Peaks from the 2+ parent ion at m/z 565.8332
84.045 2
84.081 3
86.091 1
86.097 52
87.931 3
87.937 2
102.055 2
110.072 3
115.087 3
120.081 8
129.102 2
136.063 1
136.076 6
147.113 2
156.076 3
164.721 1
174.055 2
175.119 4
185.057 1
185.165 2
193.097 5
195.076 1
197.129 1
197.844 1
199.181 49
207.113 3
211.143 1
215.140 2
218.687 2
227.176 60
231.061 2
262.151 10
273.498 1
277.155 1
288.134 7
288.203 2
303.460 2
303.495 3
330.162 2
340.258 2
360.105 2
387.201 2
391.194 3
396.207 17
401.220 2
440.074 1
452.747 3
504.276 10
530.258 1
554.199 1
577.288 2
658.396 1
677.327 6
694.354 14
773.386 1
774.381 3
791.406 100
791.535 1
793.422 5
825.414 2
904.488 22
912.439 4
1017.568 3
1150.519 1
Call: LLLPW[+3.9949]LESR, 90%
Mods: oxidation to kynurenine on W5 | Elemental formula: C53H87N13O14 | Precursor error: +2.0 ppm | Backbone bonds with an ion: 8 of 8 | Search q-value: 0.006 | Protein's organism: Drosophila melanogaster | Residues the ladder does not order: none
Annotated peaks: 175.12 y1; 262.15 y2; 391.19 y3; 504.28 y4; 694.35 y5; 791.41 y6; 396.21 y6 2+; 904.49 y7; 452.75 y7 2+; 1017.57 y8; 227.18 b2; 340.26 b3; 677.33 y5-NH3; 773.39 y6-H2O; 774.38 y6-NH3; 387.20 y6-H2O 2+; 199.18 a2; 211.14 int LP; 288.13 int PW[+3.9949]; 401.22 int LPW[+3.9949]; 530.26 int PW[+3.9949]LE; 84.05 immonium E-H2O; 86.10 immonium L/I; 102.06 immonium E

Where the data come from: The sample was obtained from Drosophila melanogaster. Sample conditions: material: cultured cells; medium: Schneider's Drosophila medium; time: 48 h. The protein sample was treated with trypsin for digestion. Recorded with HCD fragmentation (instrument: Q Exactive HF).